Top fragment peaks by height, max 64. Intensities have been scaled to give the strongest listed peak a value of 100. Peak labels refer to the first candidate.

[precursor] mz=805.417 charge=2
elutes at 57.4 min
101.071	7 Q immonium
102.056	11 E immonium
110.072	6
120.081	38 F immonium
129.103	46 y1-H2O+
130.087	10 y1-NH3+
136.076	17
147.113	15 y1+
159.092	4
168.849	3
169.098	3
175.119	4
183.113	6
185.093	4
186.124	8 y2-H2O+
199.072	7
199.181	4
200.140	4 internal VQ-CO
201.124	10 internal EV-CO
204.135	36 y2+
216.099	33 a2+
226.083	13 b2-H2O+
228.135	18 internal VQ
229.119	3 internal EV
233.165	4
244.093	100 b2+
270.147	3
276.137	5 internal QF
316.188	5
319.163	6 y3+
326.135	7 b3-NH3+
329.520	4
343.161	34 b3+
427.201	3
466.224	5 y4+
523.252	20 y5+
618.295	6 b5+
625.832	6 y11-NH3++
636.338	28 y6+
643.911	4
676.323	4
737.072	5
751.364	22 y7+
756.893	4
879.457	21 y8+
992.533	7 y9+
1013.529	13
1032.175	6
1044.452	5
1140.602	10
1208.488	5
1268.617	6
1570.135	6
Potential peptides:
1. NEVQFIKDLGFDGK (confidence 0.99)
Formula: C73H112N18O23
Calculated monoisotopic mass: 1608.8148 Da
Backbone bonds with an ion: 11 of 13
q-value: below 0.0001

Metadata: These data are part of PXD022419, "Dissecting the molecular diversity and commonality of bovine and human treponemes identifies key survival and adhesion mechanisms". Experimental condition: material: cell pellet. Peptides were generated by digestion with trypsin. Measurements were performed with Q Exactive as the instrument.